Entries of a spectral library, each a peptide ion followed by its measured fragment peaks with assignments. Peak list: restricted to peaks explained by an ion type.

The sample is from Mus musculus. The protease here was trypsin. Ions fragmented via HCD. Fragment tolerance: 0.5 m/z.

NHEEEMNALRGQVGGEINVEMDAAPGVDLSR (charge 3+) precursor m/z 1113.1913
743.4 100 y7,
1039.9 87 b19(2+),
885.5 51 y9,
252.1 49 b2,
990.4 44 b18(2+),
1104.2 44 b20(2+),
1260.6 36 y12,
933.0 33 b17(2+),
1227.3 30 b22(2+),
612.9 28 b10(2+),
744.4 28 y7+i,
886.4 25 y9+i,
814.4 22 y8,
235.0 18 b2-17,
375.1 17 y3,
510.0 16 b4,
770.4 13 b6,
639.1 13 b5,
381.1 12 b3,
262.0 9 y2,
1359.7 7 y13,
175.1 7 y1
Conf.: very strong